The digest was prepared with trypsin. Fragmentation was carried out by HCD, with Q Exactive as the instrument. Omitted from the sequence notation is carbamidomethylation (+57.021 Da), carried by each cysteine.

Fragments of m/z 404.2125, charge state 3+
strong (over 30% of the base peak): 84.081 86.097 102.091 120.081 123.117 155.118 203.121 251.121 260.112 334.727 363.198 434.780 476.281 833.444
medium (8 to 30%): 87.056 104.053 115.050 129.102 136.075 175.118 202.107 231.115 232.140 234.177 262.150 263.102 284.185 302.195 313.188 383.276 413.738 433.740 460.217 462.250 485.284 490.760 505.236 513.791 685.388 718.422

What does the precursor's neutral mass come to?
Applying (m/z − 1.00728) × 3 yields 1209.616 Da.

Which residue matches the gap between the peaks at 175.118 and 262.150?
gap=87.032; residue=serine (S); residue mass=87.032

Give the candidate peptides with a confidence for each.
VMFDK[+114.0429]ITSR (prob. 0.99)

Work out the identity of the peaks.
86.10,imm. L/I
104.05,imm. M
120.08,imm. F
175.12,y(1)
203.12,a(2)
231.12,b(2)
262.15,y(2)
263.10,internal-FD
363.20,y(3)
476.28,y(4)
490.76,y(7)^2+
505.24,internal-FDK[+114.0429]
718.42,y(5)
833.44,y(6)

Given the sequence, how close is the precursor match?
Calc. m/z 404.2131, error -1.6 ppm.

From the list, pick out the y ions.
y1, y2, y3, y4, y5, y6 and y7.

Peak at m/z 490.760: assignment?
The peak at m/z 490.760 comes from y(7)^2+, that is, the last 7 residues (FDKITSR), charge 2+.

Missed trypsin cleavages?
Zero missed sites.